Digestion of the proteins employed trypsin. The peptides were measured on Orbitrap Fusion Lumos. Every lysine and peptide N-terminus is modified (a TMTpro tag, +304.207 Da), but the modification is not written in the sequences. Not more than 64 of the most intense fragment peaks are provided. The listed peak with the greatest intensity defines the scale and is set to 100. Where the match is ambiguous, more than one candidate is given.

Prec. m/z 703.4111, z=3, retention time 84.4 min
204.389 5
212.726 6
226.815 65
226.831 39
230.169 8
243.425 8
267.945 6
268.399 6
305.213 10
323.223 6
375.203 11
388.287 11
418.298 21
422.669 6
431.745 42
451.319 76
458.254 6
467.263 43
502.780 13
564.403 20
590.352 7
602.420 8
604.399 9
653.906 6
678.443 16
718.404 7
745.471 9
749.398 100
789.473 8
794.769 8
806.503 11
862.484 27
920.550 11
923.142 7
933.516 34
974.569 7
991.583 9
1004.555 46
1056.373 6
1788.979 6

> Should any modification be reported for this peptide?
No, there is none to report.

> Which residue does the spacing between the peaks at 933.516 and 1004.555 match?
Taking the difference yields 71.039, in agreement with alanine (A), residue mass 71.037.

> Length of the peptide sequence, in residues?
14 residues.

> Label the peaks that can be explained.
749.398 = b4, 451.319 = y1, 1004.555 = b7, 933.516 = b6, 862.484 = b5, 418.298 = b1, 564.403 = y2, 678.443 = y3, 920.550 = y5, 806.503 = y4, 305.213 = tag ion, 991.583 = y6, 789.473 = y4-NH3

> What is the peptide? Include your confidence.
ITDDLAALANQNLK (confidence 99%)

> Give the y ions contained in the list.
y1, y2, y3, y4, y5 and y6.

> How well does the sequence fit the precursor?
From the calculated m/z, 703.4117, an error of -0.9 ppm follows.